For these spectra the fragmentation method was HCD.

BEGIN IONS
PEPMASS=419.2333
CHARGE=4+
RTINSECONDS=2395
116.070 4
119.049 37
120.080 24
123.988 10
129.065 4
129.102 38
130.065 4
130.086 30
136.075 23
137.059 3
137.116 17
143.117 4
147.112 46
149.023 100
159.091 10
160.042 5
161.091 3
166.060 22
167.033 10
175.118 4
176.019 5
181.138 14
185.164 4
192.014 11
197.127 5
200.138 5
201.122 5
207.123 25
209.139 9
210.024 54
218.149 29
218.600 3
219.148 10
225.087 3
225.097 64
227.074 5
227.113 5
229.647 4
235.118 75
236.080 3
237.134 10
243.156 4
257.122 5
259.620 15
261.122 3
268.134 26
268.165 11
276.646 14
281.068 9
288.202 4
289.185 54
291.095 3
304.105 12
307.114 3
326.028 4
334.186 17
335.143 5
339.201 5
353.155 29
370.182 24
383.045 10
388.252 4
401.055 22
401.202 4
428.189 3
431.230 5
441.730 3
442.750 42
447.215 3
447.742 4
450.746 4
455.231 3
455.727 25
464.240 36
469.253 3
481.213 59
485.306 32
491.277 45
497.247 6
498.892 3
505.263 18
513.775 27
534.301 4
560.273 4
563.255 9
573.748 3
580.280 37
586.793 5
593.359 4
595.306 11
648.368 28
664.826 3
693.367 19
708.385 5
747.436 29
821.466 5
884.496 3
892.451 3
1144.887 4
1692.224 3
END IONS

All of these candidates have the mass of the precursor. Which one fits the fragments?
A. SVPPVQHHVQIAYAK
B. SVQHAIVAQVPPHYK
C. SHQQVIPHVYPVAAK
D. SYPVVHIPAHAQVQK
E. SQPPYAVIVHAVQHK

Select C (SHQQVIPHVYPVAAK).

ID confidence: 0.99
Peak labels:
y1-H2O: 129.102
y1-NH3: 130.086
Y immonium: 136.075
y1: 147.112
internal PV: 197.127
y2-H2O: 200.138
y2-NH3: 201.122
internal PH-CO: 207.123
internal HV-CO: 209.139
y2: 218.149
b2: 225.097
internal PH: 235.118
internal HV: 237.134
y5++: 243.156
internal QQ: 257.122
internal YP: 261.122
internal PVA: 268.165
y3: 289.185
internal PHV: 334.186
b3-H2O: 335.143
internal PVAA: 339.201
b3: 353.155
y4: 388.252
y8++: 442.750
b8-H2O++: 455.231
b8-NH3++: 455.727
b8++: 464.240
b4: 481.213
y5: 485.306
y9++: 491.277
internal PHVY: 497.247
b9-NH3++: 505.263
b9++: 513.775
b5-NH3: 563.255
b5: 580.280
b10-NH3++: 586.793
b10++: 595.306
y6: 648.368
b6: 693.367
y7: 747.436
y8: 884.496